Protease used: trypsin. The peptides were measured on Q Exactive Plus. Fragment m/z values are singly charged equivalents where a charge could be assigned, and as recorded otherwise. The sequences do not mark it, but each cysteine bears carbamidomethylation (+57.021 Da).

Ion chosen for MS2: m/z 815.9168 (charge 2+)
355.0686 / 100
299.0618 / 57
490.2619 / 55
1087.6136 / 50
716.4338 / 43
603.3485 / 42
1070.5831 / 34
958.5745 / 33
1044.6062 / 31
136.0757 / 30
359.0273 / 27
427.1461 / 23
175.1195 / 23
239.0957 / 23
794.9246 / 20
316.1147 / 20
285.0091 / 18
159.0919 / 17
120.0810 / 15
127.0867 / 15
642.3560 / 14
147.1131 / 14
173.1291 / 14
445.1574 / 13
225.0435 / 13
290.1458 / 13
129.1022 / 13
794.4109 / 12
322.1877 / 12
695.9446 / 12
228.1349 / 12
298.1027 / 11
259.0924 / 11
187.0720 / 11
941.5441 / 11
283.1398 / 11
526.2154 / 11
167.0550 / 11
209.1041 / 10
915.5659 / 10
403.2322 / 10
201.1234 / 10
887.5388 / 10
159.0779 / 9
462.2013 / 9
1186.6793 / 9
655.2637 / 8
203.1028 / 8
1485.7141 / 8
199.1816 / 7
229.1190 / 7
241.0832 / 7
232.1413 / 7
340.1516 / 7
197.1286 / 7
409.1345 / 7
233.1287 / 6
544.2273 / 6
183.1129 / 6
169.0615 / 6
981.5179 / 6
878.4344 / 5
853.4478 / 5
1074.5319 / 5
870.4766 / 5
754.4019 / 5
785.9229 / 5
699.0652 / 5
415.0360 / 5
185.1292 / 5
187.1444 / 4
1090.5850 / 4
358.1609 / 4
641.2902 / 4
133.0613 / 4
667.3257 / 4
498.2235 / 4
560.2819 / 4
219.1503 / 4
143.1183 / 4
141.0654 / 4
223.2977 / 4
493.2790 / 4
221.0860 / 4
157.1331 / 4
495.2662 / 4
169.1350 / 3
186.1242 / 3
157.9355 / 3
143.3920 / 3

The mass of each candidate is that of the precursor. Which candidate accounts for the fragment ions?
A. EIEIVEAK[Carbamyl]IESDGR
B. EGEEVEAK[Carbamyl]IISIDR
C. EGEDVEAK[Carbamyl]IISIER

Candidate B. Matching the b and y ions to the spectrum gives 2 for A, 14 for B and 3 for C.

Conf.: probable
Peak identities: 175.12 = y1; 290.15 = y2; 403.23 = y3; 490.26 = y4; 603.35 = y5; 716.43 = y6; 887.54 = y7; 958.57 = y8; 1087.61 = y9; 1186.68 = y10; 187.07 = b2; 316.11 = b3; 445.16 = b4; 544.23 = b5; 941.54 = y8-NH3; 1070.58 = y9-NH3; 169.06 = b2-H2O; 298.10 = b3-H2O; 427.15 = b4-H2O; 526.22 = b5-H2O; 655.26 = b6-H2O; 159.08 = a2; 340.15 = internal EEV-H2O; 358.16 = internal EEV